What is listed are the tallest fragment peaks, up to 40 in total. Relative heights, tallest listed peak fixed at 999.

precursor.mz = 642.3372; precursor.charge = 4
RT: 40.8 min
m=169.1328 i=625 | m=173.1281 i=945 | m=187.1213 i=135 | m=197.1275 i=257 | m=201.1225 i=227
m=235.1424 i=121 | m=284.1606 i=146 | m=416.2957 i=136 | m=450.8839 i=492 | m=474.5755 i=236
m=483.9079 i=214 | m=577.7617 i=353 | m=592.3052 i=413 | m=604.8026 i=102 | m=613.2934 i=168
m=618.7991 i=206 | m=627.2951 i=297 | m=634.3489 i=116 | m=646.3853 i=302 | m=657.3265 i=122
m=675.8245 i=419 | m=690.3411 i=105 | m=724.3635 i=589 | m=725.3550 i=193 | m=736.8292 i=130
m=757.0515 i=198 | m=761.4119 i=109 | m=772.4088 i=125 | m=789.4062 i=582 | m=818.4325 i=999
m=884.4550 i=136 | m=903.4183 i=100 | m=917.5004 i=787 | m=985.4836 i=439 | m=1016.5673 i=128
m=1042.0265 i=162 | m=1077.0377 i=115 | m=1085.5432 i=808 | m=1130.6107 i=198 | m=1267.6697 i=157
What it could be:
1) SLPVSLSDSHYLHNVVGDTEIRK (very high)
Molecular formula: C112H180N32O37; Monoisotopic mass: 2565.3187 Da; Precursor error: +0.4 ppm; Matched intensity: 67%; Bond coverage: 15 of 22; Neutral mass: 2565.320 Da
Peak annotations: 169.1328 -> internal-PV-CO, 173.1281 -> a(2)+, 197.1275 -> internal-PV, 201.1225 -> b(2)+, 284.1606 -> internal-PVS, 416.2957 -> y(3)+, 592.3052 -> y(21)++++, 646.3853 -> y(5)+, 657.3265 -> y(17)+++, 757.0515 -> y(20)+++, 761.4119 -> y(6)+, 772.4088 -> y(13)++, 789.4062 -> y(21)+++, 818.4325 -> y(7)+, 884.4550 -> y(15)++, 917.5004 -> y(8)+, 985.4836 -> y(17)++, 1016.5673 -> y(9)+, 1042.0265 -> y(18)++, 1077.0377 -> y(19)-NH3++, 1085.5432 -> y(19)++, 1130.6107 -> y(10)+, 1267.6697 -> y(11)+

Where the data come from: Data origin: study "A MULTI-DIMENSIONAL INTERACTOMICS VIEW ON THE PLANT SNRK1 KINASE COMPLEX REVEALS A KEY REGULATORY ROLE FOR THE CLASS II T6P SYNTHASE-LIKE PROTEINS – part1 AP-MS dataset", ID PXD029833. Sample origin: Arabidopsis thaliana. Enzyme: trypsin.